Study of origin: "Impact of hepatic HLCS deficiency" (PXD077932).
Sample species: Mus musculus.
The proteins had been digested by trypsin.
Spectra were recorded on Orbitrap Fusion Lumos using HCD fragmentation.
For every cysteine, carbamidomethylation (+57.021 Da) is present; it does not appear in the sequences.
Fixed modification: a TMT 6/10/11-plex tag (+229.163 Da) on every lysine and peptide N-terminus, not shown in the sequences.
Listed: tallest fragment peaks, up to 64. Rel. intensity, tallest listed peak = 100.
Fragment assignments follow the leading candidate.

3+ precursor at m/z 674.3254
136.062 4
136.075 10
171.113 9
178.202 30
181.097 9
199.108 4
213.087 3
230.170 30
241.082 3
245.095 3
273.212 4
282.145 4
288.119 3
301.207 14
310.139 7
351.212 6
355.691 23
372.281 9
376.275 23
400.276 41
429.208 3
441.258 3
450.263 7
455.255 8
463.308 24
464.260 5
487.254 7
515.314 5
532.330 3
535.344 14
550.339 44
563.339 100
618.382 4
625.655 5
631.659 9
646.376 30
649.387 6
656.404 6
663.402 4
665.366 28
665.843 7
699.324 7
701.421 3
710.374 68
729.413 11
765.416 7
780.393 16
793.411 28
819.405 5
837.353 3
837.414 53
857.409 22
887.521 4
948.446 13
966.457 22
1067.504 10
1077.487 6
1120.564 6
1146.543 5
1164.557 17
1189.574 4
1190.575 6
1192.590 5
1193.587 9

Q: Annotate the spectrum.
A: 376.275 y1+, 463.308 y2+, 550.339 y3+, 665.366 y4+, 780.393 y5+, 837.414 y6+, 966.457 y7+, 1067.504 y8+, 1164.557 y9+, 301.207 b1+, 400.276 b2+, 563.339 b3+, 710.374 b4+, 857.409 b5+, 532.330 y3-H2O+, 819.405 y6-H2O+, 948.446 y7-H2O+, 1146.543 y9-H2O+, 646.376 b4-CH4SO+, 793.411 b5-CH4SO+, 273.212 a1+, 372.281 a2+, 535.344 a3+, 171.113 int. PT-CO, 181.097 int. PT-H2O, 199.108 int. PT, 245.095 int. M(ox)P, 288.119 int. TEG, 136.075 immonium Y, 230.170 cleaved tag

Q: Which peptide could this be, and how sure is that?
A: AVYM(ox)M(ox)PTEGDDSSK
How sure: 99%

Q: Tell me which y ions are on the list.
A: y1, y2, y3, y4, y5, y6, y7, y8 and y9.

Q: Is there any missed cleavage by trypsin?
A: None were missed.

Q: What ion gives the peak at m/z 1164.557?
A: The signal at m/z 1164.557 corresponds to y9+, namely the last 9 residues (PTEGDDSSK), charge 1+.